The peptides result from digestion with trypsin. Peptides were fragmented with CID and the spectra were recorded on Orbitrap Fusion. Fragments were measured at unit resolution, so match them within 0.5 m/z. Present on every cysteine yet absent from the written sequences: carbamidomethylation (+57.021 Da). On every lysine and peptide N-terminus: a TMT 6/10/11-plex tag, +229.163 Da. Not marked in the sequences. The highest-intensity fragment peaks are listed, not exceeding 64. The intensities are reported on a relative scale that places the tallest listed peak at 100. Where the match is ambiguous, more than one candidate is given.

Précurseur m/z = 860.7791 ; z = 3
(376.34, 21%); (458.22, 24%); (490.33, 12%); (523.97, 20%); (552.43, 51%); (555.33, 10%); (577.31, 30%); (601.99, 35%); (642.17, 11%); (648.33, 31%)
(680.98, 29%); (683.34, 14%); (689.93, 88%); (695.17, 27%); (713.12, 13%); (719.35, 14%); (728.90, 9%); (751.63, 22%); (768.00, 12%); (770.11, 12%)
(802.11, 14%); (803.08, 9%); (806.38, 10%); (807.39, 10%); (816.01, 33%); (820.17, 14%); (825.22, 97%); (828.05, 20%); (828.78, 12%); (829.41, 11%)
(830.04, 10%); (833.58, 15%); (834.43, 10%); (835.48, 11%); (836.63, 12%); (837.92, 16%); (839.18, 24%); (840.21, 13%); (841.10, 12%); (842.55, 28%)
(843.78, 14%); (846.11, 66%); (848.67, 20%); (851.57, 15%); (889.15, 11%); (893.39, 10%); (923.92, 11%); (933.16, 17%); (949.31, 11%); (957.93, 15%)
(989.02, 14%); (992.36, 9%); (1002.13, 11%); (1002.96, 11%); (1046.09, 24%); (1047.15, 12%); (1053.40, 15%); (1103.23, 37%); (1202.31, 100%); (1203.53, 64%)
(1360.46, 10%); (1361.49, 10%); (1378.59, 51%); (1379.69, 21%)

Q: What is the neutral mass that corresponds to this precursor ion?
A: Taking the proton mass 1.00728 off the m/z and then multiplying by 3 gives 2579.315 Da.

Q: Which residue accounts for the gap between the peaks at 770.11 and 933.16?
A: The difference is 163.05, which corresponds to tyrosine (Y), residue mass 163.06.

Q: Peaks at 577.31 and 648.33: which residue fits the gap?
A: For a gap of 71.02, the match is alanine (A), with residue mass 71.04.

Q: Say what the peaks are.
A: 490.33 is y(2) +NK | 577.31 is y(3) +S | 648.33 is y(4) +A | 719.35 is y(5) +A | 806.38 is y(6) +S | 893.39 is y(7) +S | 1378.59 is y(12) | 689.93 is y(12)(2+) | 768.00 is y(14)(2+) +GV | 949.31 is y(17)(2+) +SYL | 555.33 is b(3) +DPL | 683.34 is b(5) +GA | 770.11 is b(6) +S | 933.16 is b(7) +Y | 1202.31 is b(10) +LGV | 1046.09 is b(20)(2+) | 835.48 is b(15)-H2O(2+) | 957.93 is b(18)-H2O(2+) | 1103.23 is b(21)(2+) or b(9) | 1379.69 is y(12) iso1

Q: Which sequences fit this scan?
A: DPLGASYLGVPSDADSSAASNK (confidence 99%)